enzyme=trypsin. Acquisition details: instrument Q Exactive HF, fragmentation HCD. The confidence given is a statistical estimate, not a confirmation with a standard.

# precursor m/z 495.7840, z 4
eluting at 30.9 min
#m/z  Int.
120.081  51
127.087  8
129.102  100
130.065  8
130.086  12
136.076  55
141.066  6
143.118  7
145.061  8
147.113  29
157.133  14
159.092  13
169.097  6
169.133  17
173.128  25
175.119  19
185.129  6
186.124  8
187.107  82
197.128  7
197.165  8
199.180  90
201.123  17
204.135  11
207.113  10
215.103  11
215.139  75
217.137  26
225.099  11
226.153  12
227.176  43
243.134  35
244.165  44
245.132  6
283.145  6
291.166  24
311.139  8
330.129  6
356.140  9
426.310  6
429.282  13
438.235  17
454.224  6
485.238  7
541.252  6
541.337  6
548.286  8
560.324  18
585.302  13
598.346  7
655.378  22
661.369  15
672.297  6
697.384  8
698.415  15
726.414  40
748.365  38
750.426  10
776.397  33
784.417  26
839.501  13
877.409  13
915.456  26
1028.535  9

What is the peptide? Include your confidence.
KILADGGALIIMSHMGKPK
Confidence in the match: 0.99
Runners-up: -

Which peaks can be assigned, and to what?
129.102 y1-H2O+, 130.086 y1-NH3+, 147.113 y1+, 169.133 b3-H2O++, 226.153 y2-H2O+, 244.165 y2+, 291.166 b6-NH3++, 356.140 int(MSH), 426.310 b4+, 429.282 y4+, 454.224 int(HMGK), 541.337 b5+, 560.324 y5+, 655.378 b7+, 697.384 y6+, 726.414 b8+, 784.417 y7+, 839.501 b9+, 915.456 y8+, 1028.535 y9+

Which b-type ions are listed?
b4, b5, b7, b8 and b9.

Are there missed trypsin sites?
n = 1; after K1.

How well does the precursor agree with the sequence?
m/z calculated: 495.7838. Resulting error: +0.4 ppm.

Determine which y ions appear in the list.
y1, y2, y4, y5, y6, y7, y8 and y9.